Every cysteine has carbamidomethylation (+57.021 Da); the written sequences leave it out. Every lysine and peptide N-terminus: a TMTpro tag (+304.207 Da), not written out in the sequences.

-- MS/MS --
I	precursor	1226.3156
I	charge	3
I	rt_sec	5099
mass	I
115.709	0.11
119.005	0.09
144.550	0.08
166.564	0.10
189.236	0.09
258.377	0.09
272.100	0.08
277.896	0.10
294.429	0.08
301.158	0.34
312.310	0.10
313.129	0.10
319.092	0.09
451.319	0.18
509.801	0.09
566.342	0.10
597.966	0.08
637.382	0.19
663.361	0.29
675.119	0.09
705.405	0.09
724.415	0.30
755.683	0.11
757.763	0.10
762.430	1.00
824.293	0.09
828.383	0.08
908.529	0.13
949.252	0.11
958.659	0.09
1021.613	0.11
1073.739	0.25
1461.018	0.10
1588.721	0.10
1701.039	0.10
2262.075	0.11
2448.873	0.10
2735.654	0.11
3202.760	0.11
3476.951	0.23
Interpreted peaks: y1 +K 451.319 | y2 +D 566.342 | y3 +A 637.382 | y4 +S 724.415 | y6 +AL 908.529 | y7 +L 1021.613 | b4 663.361 | b5 +V 762.430
Hits:
* SEAAVPPWVDTNDEETIQQQILALSADK: 90%
Modifications: only the fixed ones
Molecular formula: C149[13C]14H260N36[15N]4O55
Calculated monoisotopic mass: 3675.9129 Da
Protein's organism: Homo sapiens
Neutral mass: 3675.925 Da

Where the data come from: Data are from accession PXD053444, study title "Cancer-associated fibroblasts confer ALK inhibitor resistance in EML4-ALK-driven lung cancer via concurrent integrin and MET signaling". Species: Homo sapiens. Recorded for this sample: run type: fraction series; extract: whole proteome (no phospho-enrichment); tmt channels: vehicle (DMSO) or ALK inhibitor (AL1), monoculture or coculture with fibroblasts, 4 replicates each; fraction: 11. The protein sample was treated with trypsin for digestion. Measured on Q Exactive (HCD).